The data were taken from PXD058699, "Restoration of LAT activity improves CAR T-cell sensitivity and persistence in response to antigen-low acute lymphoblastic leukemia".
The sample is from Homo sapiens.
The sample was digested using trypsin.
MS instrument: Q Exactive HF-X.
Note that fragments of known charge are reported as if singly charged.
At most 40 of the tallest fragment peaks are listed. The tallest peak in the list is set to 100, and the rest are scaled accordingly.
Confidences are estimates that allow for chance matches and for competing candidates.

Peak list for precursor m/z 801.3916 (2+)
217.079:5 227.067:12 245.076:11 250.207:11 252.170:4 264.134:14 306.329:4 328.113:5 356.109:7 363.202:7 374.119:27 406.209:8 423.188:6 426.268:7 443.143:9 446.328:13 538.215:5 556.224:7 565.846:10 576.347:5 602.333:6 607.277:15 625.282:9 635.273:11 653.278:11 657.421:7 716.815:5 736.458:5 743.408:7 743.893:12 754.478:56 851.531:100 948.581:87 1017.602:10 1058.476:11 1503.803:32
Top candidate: EDEIS[Phospho]PPPPNPVVK[Label:2H(4)]
Match confidence: very high
PTMs: phosphorylation on S5 and a SILAC label on K14
Formula: C68H105[2H]4N16O26P
Theoretical neutral mass: 1600.7688 Da
Intensity explained: 72%
Cleavages seen: 8 of 13
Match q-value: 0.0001
Protein match: cAMP-dependent protein kinase type I-alpha regulatory subunit (PRKAR1A, P10644)
Protein positions: 79-92
Neutral mass: 1600.769 Da
Fragment matches: [(217.079, "a2"), (227.067, "b2-H2O"), (245.076, "b2"), (250.207, "y2"), (356.109, "b3-H2O"), (374.119, "b3"), (406.209, "int(PPPN)"), (426.268, "y8^2"), (446.328, "y4"), (556.224, "b5-H3PO4"), (565.846, "y11-H3PO4^2"), (602.333, "int(PPPNPV)"), (653.278, "b6-H3PO4"), (657.421, "y6"), (754.478, "y7"), (851.531, "y8"), (948.581, "y9"), (1017.602, "y10-H3PO4"), (1058.476, "b10-H3PO4")]